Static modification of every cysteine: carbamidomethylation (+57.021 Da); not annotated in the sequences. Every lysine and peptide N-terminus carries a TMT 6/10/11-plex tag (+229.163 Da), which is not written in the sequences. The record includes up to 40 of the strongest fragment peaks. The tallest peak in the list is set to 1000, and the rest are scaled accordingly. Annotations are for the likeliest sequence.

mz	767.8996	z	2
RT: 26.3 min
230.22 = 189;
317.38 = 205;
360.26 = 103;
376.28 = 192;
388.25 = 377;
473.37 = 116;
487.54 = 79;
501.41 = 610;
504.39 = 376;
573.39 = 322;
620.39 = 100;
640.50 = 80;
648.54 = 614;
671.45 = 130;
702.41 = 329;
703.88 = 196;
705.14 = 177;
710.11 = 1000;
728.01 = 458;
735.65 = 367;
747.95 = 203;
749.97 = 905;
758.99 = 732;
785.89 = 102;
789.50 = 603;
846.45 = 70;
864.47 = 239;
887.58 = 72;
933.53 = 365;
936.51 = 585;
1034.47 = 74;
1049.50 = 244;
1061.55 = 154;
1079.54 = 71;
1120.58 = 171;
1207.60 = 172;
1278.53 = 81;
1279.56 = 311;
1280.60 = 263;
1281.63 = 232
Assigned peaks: 376.28 = y1+ +K, 504.39 = y2+ +Q, 671.45 = y3+ +S[+79.9663], 887.58 = y5+ +SE, 1034.47 = y6+ +F, 317.38 = b1+ +S, 388.25 = b2+ +A, 501.41 = b3+ +L, 648.54 = b4+ +F, 735.65 = b5+ +S, 864.47 = b6+ +E, 487.54 = y2-NH3+, 573.39 = y3-H3PO4+, 702.41 = y4-H3PO4+, 789.50 = y5-H3PO4+, 936.51 = y6-H3PO4+, 1049.50 = y7-H3PO4+, 1120.58 = y8-H3PO4+, 846.45 = b6-H2O+, 933.53 = b7-H3PO4+, 1061.55 = b8-H3PO4+, 360.26 = a2+, 473.37 = a3+, 620.39 = a4+, 758.99 = precursor-H2O++
Peptide: SALFSES[+79.9663]QK
Estimated confidence: high
Mods: phosphorylation on S7
Molecular formula: C59[13C]8H110N13[15N]2O23P
Precursor error: +0.1 ppm
Backbone bonds with an ion: 8 of 8
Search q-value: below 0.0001
From protein: Chromosome alignment-maintaining phosphoprotein 1 (CHAMP1, Q96JM3)
Location: 566-574
Organism: Homo sapiens
Neutral mass: 1533.785 Da
Residues the ladder does not order: none

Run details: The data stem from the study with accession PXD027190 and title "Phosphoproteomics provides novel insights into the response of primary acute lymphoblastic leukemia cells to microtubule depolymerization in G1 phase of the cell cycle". The sample is from Homo sapiens. Conditions of this sample: strain: ALL-5 primary acute lymphoblastic leukemia cells; material: cells (G1 phase, elutriated); health: acute lymphoblastic leukemia; medium: Iscove's Modified Dulbecco's Medium with supplements; extract: phosphopeptide enriched (TiO2 and Fe-NTA). Proteolysis: trypsin. Data acquired on Orbitrap Fusion Lumos. Expect fragment mass errors of up to 0.5 m/z.